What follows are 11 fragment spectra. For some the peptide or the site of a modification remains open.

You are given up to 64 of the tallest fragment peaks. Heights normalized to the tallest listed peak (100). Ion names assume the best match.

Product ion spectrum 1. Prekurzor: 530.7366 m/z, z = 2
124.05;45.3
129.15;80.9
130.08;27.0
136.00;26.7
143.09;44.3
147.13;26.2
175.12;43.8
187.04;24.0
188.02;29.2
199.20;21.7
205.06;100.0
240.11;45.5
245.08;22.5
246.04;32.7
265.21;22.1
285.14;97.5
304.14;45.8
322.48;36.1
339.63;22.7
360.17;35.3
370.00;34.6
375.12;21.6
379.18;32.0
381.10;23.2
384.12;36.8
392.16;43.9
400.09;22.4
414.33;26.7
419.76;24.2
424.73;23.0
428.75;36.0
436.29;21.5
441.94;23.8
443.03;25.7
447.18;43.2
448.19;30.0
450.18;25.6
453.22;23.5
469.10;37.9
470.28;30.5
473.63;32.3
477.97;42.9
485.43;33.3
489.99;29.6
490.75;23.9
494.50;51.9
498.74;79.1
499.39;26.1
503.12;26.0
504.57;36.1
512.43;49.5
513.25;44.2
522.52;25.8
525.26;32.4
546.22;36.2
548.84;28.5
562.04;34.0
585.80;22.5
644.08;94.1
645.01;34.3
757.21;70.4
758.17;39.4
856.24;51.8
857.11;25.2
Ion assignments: y1 at 175.12 | y3 at 392.16 | y4^2+ at 265.21 | y6 at 757.21 | y6^2+ at 379.18 | y7^2+ at 428.75 | b2 at 205.06 | b3 at 304.14 | y3-NH3 at 375.12 | b2-H2O at 187.04 | y6 isotope at 758.17
First choice: GM[+15.9949]VLDHGC[+57.0215]R
How sure: almost certain, 99%

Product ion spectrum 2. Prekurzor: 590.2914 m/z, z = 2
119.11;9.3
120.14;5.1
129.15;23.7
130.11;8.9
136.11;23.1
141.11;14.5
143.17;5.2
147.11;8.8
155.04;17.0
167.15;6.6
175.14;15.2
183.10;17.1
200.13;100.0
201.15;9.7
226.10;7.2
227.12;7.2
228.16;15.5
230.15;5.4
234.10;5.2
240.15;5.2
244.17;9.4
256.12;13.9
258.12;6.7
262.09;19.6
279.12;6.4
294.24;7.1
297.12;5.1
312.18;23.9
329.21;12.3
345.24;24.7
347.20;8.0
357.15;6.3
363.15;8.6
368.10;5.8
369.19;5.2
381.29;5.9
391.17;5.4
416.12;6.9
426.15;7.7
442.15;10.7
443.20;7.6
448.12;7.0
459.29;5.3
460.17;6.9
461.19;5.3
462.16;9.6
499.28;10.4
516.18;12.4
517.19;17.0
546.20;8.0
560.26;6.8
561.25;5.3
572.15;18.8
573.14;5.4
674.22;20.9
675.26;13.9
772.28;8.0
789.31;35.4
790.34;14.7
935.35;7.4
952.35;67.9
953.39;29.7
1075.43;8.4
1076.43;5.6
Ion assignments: y1 at 175.14 | y3 at 345.24 | y4 at 460.17 | y7 at 789.31 | y8 at 952.35 | b2 at 228.16 | b3 at 391.17 | y2-H2O at 256.12 | y4-H2O at 442.15 | y7-NH3 at 772.28 | y8-NH3 at 935.35 | a2 at 200.13 | a3 at 363.15 | imm(Y) at 136.11 | y7 isotope at 790.34 | y8 isotope at 953.39
First choice: NIYNNTN[+0.9840]AVR
How sure: about even, 55%
Other candidates: NIYNN[+0.9840]TNAVR - less likely, 25%; NIYN[+0.9840]NTNAVR - less likely, 20%
The site of the modification is ambiguous.

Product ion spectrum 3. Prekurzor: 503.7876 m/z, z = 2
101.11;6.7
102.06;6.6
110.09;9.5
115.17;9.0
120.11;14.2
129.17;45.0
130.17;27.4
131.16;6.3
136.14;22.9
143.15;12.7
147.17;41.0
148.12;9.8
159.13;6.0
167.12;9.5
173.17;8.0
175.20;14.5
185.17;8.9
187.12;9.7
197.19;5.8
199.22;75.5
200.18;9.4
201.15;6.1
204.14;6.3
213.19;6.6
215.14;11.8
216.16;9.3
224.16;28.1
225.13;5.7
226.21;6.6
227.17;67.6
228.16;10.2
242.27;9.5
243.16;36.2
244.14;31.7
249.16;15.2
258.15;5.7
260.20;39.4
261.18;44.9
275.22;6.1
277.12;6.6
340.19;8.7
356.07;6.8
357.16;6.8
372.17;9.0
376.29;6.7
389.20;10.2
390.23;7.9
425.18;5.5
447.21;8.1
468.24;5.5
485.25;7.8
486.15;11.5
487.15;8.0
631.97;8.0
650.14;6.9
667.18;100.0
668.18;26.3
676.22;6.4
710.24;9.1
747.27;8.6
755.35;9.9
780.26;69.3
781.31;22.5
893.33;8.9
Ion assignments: y1 at 147.17 | y2 at 260.20 | y7 at 893.33 | y7^2+ at 447.21 | b2 at 243.16 | b5 at 676.22 | b6 at 747.27 | y1-H2O at 129.17 | y2-H2O at 242.27 | b2-NH3 at 226.21 | b3-NH3 at 340.19 | a2 at 215.14 | imm(Y) at 136.14
First choice: LQ[+0.9840]NYRAIK
How sure: highly likely, 95%

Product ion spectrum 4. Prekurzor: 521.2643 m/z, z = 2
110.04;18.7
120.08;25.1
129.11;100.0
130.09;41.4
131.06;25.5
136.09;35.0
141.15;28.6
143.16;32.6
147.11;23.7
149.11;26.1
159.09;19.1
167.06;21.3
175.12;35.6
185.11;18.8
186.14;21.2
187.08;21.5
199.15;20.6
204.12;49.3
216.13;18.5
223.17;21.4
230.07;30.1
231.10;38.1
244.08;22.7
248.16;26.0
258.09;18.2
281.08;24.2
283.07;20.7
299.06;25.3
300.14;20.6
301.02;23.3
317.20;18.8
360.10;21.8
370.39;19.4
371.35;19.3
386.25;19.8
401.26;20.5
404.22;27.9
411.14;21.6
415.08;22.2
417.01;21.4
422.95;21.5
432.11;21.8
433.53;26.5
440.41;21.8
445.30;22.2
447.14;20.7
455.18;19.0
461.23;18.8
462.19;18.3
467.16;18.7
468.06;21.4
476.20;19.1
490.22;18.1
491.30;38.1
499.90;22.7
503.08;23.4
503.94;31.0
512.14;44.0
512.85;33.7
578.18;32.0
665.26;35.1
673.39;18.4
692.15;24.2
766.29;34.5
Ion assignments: y1 at 147.11 | y6 at 665.26 | y7 at 766.29 | b4 at 491.30 | b5 at 578.18 | y1-H2O at 129.11 | y4-NH3 at 447.14 | a2 at 248.16 | b2-H2O or y2-H2O at 258.09 | b3-NH3 or y3-NH3 at 360.10 | prec-H2O^2+ at 512.14 | imm(F) at 120.08
First choice: KFTNSSTQ[+0.9840]K
How sure: highly likely, 85%
Other candidates: KFTN[+0.9840]SSTQK - less likely, 10%
The site of the modification is ambiguous.

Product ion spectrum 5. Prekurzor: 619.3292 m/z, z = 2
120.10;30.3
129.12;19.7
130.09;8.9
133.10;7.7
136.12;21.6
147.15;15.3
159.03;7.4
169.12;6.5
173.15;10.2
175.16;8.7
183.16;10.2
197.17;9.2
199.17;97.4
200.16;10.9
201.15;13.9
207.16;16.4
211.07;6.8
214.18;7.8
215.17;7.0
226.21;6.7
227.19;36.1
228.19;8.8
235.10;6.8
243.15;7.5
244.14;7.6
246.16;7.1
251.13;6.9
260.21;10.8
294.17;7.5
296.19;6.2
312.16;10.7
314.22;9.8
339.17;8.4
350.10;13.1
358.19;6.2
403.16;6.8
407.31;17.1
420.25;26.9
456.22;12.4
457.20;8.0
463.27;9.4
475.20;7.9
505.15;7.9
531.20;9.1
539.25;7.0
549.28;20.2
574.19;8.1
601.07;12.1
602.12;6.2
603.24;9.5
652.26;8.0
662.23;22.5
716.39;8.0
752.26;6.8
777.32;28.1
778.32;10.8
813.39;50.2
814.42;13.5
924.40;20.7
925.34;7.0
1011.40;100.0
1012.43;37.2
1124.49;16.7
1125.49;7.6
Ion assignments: y1 at 147.15 | y2 at 260.21 | y3 at 420.25 | y4 at 549.28 | y5 at 662.23 | y6 at 777.32 | y7 at 924.40 | y8 at 1011.40 | y9 at 1124.49 | b2 at 227.19 | b3 at 314.22 | y1-H2O at 129.12 | y2-NH3 at 243.15 | y3-NH3 at 403.16 | y4-H2O at 531.20 | b3-H2O at 296.19 | a2 at 199.17 | imm(F) at 120.10 | y6 isotope at 778.32 | y7 isotope at 925.34 | y8 isotope at 1012.43 | y9 isotope at 1125.49
First choice: ILSFDIEC[+57.0215]IK
How sure: almost certain, 99%

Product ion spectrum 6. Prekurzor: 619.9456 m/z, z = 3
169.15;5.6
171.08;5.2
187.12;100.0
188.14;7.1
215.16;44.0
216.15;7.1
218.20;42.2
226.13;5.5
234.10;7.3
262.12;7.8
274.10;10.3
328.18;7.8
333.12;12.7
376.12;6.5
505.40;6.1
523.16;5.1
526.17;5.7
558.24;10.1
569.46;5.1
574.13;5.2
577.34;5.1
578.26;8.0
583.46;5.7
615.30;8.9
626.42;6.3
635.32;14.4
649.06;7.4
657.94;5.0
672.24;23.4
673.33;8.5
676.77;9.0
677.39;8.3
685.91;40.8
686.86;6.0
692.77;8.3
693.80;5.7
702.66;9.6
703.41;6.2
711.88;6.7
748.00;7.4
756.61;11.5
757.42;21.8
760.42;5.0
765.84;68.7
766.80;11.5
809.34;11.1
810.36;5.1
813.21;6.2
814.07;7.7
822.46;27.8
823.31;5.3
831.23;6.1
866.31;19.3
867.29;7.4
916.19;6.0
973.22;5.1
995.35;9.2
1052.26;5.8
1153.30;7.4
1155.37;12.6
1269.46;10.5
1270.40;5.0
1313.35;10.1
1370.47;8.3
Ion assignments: y2 at 218.20 | y3 at 333.12 | y5 at 558.24 | y6 at 615.30 | y7 at 672.24 | y8 at 809.34 | y9 at 866.31 | y10 at 995.35 | y11 at 1155.37 | y11^2+ at 578.26 | y12 at 1269.46 | y12^2+ at 635.32 | y13 at 1370.47 | y13^2+ at 685.91 | y14^2+ at 765.84 | y15^2+ at 822.46 | b2 at 215.16 | b3 at 328.18 | y13-H2O^2+ at 676.77 | a2 at 187.12 | y7 isotope at 673.33 | y8 isotope at 810.36 | y9 isotope at 867.29 | y12 isotope at 1270.40
First choice: DVIC[+57.0215]TNC[+57.0215]EGHGGPKDAK
How sure: almost certain, 99%

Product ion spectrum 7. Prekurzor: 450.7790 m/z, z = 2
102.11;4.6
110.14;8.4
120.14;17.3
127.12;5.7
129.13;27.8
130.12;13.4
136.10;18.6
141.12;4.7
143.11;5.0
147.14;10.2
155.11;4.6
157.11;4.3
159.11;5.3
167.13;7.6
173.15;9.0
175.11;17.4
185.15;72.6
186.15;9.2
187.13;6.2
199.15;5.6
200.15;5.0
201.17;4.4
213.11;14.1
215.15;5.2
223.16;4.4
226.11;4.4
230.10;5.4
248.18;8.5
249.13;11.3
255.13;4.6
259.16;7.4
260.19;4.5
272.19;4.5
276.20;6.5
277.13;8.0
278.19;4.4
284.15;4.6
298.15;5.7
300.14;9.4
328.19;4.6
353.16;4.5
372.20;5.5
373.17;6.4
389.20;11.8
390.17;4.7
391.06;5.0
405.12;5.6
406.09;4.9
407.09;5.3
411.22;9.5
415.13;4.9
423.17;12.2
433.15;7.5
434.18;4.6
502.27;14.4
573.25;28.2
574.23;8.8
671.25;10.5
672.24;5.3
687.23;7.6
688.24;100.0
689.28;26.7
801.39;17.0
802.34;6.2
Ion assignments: y1 at 175.11 | y2 at 276.20 | y3 at 389.20 | y4 at 502.27 | y5 at 573.25 | y6 at 688.24 | y7 at 801.39 | b2 at 213.11 | b3 at 328.19 | y1-H2O at 157.11 | y2-NH3 at 259.16 | y3-NH3 at 372.20 | y6-NH3 at 671.25 | a2 at 185.15 | a3 at 300.14 | y5 isotope at 574.23 | y6-NH3 isotope at 672.24 | y6 isotope at 689.28 | y7 isotope at 802.34
First choice: VLN[+0.9840]AIITR
How sure: almost certain, 99%

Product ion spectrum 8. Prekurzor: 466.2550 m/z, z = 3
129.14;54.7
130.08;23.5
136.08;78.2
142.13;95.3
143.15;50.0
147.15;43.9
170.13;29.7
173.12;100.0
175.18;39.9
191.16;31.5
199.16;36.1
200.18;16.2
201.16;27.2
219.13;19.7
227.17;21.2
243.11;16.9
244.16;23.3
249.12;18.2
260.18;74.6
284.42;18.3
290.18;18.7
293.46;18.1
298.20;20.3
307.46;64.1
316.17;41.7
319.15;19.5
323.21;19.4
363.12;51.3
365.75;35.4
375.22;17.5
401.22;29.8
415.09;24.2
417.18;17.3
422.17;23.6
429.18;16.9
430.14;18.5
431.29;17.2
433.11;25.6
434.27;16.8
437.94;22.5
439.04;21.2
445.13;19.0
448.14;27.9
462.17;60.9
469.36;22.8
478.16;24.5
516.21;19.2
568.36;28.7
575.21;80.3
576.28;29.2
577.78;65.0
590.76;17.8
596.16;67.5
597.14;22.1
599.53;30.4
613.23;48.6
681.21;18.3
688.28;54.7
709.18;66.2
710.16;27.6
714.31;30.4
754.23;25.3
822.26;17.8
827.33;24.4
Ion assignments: y1 at 147.15 | y2 at 260.18 | y3 at 375.22 | y4 at 462.17 | y5 at 575.21 | y6 at 688.28 | y7^2+ at 401.22 | b4 at 433.11 | b5 at 596.16 | b6 at 709.18 | b7 at 822.26 | y2-NH3 at 243.11 | y4-NH3 at 445.13 | b4-H2O at 415.09 | imm(Y) at 136.08 | y5 isotope at 576.28 | b5 isotope at 597.14 | b6 isotope at 710.16
First choice: KGC[+57.0215]SYLLLSDLK
How sure: almost certain, 99%

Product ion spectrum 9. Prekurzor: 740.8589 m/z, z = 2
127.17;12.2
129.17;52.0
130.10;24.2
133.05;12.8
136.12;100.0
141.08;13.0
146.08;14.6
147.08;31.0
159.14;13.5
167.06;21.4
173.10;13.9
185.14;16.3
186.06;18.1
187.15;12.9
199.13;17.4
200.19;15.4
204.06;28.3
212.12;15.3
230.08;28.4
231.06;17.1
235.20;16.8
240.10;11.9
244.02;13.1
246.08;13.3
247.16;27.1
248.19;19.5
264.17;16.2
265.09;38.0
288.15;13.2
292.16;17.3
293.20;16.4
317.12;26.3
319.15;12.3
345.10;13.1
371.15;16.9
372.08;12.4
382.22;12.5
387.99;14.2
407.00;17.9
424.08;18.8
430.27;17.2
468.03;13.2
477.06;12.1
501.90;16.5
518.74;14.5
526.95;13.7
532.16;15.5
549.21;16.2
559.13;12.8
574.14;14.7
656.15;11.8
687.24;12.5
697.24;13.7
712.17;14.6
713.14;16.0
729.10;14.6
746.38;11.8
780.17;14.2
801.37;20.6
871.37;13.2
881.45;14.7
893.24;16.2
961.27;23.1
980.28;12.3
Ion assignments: y1 at 147.08 | y2 at 204.06 | y3 at 317.12 | y4 at 430.27 | y5 at 559.13 | y6 at 687.24 | y7 at 801.37 | y8 at 961.27 | b3 at 407.00 | y1-H2O at 129.17 | y2-H2O at 186.06 | a2 at 265.09
First choice: YENLC[+57.0215]NQEILGK
How sure: almost certain, 99%

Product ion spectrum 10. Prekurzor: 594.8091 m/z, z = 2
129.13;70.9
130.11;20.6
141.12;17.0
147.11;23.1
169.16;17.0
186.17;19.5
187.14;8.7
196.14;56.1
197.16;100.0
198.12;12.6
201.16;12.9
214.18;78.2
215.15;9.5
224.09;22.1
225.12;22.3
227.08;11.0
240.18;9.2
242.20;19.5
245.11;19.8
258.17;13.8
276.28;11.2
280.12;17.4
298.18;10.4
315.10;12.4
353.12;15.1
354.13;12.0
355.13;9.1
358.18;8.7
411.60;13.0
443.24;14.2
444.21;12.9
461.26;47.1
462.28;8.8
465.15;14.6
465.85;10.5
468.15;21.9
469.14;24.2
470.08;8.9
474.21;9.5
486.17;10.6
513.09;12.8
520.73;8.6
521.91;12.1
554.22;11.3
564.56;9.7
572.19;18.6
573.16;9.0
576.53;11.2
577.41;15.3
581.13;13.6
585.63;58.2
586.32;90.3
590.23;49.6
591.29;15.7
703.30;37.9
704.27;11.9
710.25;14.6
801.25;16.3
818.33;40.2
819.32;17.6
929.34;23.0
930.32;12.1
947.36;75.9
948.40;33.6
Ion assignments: y1 at 147.11 | y4 at 474.21 | y6 at 703.30 | y7 at 818.33 | y8 at 947.36 | b2 at 242.20 | b4 at 486.17 | b8 at 929.34 | y1-H2O at 129.13 | b2-H2O at 224.09 | b2-NH3 at 225.12 | b3-H2O at 353.12 | b4-H2O at 468.15 | b4-NH3 at 469.14 | a2 at 214.18 | y3-NH3 or b6^2+ at 358.18 | prec-H2O^2+ at 585.63 | b4-NH3 isotope at 470.08 | y6 isotope at 704.27 | y7 isotope at 819.32 | y8 isotope at 948.40
First choice: KLEDNDVN[+0.9840]IK
How sure: highly likely, 95%
Other candidates: KLEDN[+0.9840]DVNIK - less likely, 5%
The site of the modification is ambiguous.

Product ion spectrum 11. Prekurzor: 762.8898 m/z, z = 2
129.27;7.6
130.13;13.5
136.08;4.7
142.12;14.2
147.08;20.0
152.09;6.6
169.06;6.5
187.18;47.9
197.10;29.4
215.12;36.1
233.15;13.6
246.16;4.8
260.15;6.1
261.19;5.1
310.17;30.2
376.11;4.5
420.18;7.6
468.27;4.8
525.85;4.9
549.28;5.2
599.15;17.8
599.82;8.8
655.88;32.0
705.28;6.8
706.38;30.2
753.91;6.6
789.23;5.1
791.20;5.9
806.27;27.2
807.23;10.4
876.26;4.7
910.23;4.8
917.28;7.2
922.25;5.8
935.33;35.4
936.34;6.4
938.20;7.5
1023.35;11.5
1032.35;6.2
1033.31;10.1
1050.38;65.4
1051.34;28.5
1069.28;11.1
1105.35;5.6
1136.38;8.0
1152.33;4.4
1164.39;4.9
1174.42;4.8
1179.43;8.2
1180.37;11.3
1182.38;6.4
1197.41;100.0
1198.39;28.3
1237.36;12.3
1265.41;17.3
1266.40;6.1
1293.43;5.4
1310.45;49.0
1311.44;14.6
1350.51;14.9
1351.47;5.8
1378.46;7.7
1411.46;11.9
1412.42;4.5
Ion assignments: y1 at 147.08 | y2 at 260.15 | y3 at 420.18 | y4 at 549.28 | y5 at 705.28 | y6 at 806.27 | y7 at 935.33 | y7^2+ at 468.27 | y8 at 1050.38 | y8^2+ at 525.85 | y9 at 1197.41 | y9^2+ at 599.15 | y10 at 1310.45 | y10^2+ at 655.88 | y11 at 1411.46 | y11^2+ at 706.38 | b2 at 215.12 | b9 at 1105.35 | b10 at 1265.41 | b11 at 1378.46 | y6-NH3 at 789.23 | y7-H2O at 917.28 | y8-H2O at 1032.35 | y8-NH3 at 1033.31 | y9-H2O at 1179.43 | y9-NH3 at 1180.37 | y10-NH3 at 1293.43 | b2-H2O at 197.10 | b3-H2O at 310.17 | a2 at 187.18 | a10 at 1237.36 | a11 at 1350.51 | prec-H2O^2+ at 753.91 | y6 isotope at 807.23 | y7 isotope at 936.34 | y8 isotope at 1051.34 | y9 isotope at 1198.39 | b10 isotope at 1266.40 | y10 isotope at 1311.44 | y11 isotope at 1412.42
First choice: LTLFDETREC[+57.0215]IK
How sure: almost certain, 99%

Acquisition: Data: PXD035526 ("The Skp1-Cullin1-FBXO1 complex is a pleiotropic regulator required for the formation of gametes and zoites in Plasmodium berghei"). Source organism: Plasmodium berghei anka. Formaldehyde-fixed parasites lysed in RIPA, anti-HA magnetic bead immunoprecipitation, on-bead urea reduction/alkylation and trypsin digestion, C18 desalting; nanoLC-ESI-MS/MS DDA on Q Exactive Plus or Orbitrap Fusion Lumos, 90 min C18 gradient. Fragment tolerance: 0.5 m/z.